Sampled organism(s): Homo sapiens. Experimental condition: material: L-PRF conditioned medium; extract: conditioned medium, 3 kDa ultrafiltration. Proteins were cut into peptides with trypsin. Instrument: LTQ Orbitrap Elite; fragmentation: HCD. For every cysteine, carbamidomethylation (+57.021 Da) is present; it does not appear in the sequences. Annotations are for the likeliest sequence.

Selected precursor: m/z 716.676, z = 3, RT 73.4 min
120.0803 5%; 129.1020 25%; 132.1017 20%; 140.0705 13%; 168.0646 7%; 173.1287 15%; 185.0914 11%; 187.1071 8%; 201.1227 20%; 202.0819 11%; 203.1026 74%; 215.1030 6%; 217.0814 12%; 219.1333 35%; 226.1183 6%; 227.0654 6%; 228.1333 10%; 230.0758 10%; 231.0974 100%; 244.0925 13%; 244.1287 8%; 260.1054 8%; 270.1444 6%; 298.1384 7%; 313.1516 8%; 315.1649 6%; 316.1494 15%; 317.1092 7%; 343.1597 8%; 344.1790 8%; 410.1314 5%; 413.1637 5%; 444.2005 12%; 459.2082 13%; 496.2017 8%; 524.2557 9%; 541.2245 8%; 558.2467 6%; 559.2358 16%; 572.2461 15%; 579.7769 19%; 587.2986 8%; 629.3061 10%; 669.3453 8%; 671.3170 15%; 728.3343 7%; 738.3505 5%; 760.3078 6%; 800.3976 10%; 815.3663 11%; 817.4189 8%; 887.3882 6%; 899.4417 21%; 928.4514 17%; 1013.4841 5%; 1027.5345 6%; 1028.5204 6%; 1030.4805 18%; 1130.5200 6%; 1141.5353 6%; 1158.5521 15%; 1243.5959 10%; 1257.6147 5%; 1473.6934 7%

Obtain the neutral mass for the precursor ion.
2147.006 Da, from (m/z − 1.00728) × 3.

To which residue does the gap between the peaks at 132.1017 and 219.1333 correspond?
Between the peaks lies a gap of 87.0316, matching serine (S), for which the residue mass is 87.0320.

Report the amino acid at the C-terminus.
L/I = leucine or isoleucine.

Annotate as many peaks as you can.
231.0974  b2
203.1026  a2
219.1333  y2
899.4417  b8
132.1017  y1
201.1227  y2-H2O
579.7769  b10 2+
1030.4805  b9
559.2358  y5-NH3
1158.5521  b10
572.2461  internal-PSQMQ
316.1494  y3-NH3
671.3170  b12-NH3 2+
244.0925  internal-QD
459.2082  b4
217.0814  internal-TD
202.0819  internal-NS
185.0914  internal-PS
228.1333  internal-QV
629.3061  b11 2+
230.0758  internal-DN
187.1071  internal-DV-CO
313.1516  internal-PSQ
343.1597  internal-DVQ
344.1790  b3
260.1054  internal-QM
244.1287  internal-DK
587.2986  b5
728.3343  b13-H2O 2+
317.1092  internal-DNS
1473.6934  b13
215.1030  internal-DV
315.1649  y3-H2O
558.2467  y5-H2O
1141.5353  b10-NH3
1257.6147  b11

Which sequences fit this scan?
TEIDKPSQMQVTDVQDNSI (0.99)

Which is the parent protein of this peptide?
Fibronectin (FN1, P02751), residues 1631 to 1649.

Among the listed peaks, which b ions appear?
b2, b3, b4, b5, b8, b9, b10, b11 and b13.

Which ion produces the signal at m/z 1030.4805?
m/z 1030.4805 is labelled b9, which refers to the first 9 residues (TEIDKPSQM), charge 1+.